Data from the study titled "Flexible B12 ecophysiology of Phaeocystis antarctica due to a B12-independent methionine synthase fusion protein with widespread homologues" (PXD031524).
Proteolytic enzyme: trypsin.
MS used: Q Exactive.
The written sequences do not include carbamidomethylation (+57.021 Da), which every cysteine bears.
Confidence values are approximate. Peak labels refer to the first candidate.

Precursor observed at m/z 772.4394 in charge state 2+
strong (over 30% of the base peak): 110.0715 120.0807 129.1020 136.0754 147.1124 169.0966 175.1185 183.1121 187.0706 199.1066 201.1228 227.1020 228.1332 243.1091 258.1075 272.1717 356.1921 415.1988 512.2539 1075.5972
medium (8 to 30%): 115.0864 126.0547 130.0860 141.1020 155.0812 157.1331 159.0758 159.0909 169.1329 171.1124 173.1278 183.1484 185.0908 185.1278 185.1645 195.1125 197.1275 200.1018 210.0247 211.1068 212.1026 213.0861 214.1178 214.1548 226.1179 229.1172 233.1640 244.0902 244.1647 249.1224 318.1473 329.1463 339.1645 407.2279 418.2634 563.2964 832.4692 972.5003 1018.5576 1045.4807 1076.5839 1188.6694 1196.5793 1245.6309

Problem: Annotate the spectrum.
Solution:
mz,ion
147.11,y1+ +K
418.26,y4+ +TAV
832.47,y8+
1018.56,y10+ +SV
1075.60,y11+ +G
1188.67,y12+ +I
228.13,b2+ +LN
356.19,b3+ +Q
129.10,y1-H2O+
130.09,y1-NH3+
211.11,b2-NH3+
339.16,b3-NH3+

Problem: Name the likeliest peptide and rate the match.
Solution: LNQIGSVTEAITAVK
Estimated confidence: 99%

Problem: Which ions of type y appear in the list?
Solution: y1, y4, y8, y10, y11 and y12.

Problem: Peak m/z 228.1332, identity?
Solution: m/z 228.1332 = b2+; the first 2 residues (LN), charge 1+.

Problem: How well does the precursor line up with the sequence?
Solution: The calculated m/z is 772.4381, so the error is +1.6 ppm.

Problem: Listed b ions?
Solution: b2 and b3.